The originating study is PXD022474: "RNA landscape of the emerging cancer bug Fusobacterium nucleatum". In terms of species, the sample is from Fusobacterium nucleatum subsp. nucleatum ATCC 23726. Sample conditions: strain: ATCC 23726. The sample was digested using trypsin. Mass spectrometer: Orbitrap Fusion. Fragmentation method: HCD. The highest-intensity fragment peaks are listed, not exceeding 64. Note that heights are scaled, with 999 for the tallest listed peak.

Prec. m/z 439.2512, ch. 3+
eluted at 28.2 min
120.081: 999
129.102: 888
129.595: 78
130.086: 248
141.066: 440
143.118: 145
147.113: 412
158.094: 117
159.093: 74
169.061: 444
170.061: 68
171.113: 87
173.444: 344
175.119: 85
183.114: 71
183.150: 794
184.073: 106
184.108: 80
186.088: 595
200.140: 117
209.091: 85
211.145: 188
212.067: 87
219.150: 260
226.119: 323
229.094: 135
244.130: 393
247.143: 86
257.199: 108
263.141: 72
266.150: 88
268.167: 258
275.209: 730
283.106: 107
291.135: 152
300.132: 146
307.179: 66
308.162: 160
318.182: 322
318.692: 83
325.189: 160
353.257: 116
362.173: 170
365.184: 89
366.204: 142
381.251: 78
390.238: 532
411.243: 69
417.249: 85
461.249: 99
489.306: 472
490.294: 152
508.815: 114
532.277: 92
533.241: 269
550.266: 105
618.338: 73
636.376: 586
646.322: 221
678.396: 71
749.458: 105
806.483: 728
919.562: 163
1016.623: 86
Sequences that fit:
1. ANNPIGIFVDKK [99%]
Modifications: none; Elemental formula: C60H98N16O17; Error: +1.7 ppm; Matched intensity: 74%; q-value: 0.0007; Organism: Fusobacterium nucleatum; Observed mass: 1314.732 Da; Residues whose order the peaks leave open: A1-N2
Fragment ions:
120.081	imm F
129.102	y1-18
183.150	internal-PI-28
275.209	y2
806.483	y7
186.088	b2
636.376	y5
390.238	y3
489.306	y4
169.061	b2-17
147.113	y1
244.130	internal-DK
318.182	internal-GIF
219.150	internal-FV-28
268.167	internal-PIG
130.086	y1-17
211.145	internal-PI
362.173	internal-FVD
919.562	y8
325.189	internal-NPI
300.132	b3
143.118	internal-IG-28
229.094	internal-NN
158.094	a2
508.815	y9^2
257.199	y2-18
283.106	b3-17
749.458	y6
550.266	b6-17
171.113	internal-IG
247.143	internal-FV
1016.623	y9
417.249	internal-GIFV
318.692	y5^2
381.251	internal-PIGI
129.595	y2-17^2